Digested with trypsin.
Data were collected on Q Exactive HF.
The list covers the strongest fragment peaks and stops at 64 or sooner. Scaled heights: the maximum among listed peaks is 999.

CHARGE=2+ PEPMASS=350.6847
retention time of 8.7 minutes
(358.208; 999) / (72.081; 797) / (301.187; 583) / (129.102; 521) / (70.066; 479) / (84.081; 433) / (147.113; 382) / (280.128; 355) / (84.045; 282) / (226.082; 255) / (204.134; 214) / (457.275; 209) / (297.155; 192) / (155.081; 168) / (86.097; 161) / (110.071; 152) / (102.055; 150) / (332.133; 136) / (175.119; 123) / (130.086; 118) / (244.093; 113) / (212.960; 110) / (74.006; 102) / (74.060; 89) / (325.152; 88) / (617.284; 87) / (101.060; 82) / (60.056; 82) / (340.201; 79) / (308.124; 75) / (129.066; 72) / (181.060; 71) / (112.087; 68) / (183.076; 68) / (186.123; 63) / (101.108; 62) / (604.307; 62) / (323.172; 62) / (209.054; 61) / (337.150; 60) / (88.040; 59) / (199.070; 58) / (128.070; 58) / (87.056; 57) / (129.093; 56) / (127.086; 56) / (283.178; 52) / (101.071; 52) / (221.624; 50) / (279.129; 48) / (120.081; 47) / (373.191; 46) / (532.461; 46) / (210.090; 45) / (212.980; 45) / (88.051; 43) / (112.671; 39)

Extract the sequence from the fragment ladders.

Precursor at m/z 350.6847 and 2+, hence neutral mass 699.355 Da.

The y ladder begins at 19.018 (water plus a proton) and is read from the C-terminus:
y1 147.113: +128.095 = K
y2 204.134: +57.021 = G
y3 301.187: +97.053 = P
y4 358.208: +57.021 = G
y5 457.275: +99.067 = V
From the end of the y ladder to the whole peptide (MH+): 243.09 = possibly D + Q, or E + N, or G + W (order not shown)

The steps fix <gap 243.09>VGPGK, where a mass stands for residues that they leave open.

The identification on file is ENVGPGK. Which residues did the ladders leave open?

243.09: EN, 243.086 by calculation
Calculated mass 699.355 Da; observed 699.355 Da.

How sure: 95%
Matched peaks:
| m/z | ion |
|---|---|
| 70.066 | imm(P) |
| 72.081 | imm(V) |
| 84.045 | imm(E-H2O) |
| 84.081 | imm(K-NH3) |
| 87.056 | imm(N) |
| 101.108 | imm(K) |
| 102.055 | a(1) |
| 127.086 | internal-GP-CO |
| 129.102 | y(1)-H2O |
| 130.086 | y(1)-NH3 |
| 147.113 | y(1) |
| 155.081 | internal-GP |
| 186.123 | y(2)-H2O |
| 204.134 | y(2) |
| 226.082 | b(2)-H2O |
| 244.093 | b(2) |
| 283.178 | y(3)-H2O |
| 301.187 | y(3) |
| 325.152 | b(3)-H2O |
| 340.201 | y(4)-H2O |
| 358.208 | y(4) |
| 457.275 | y(5) |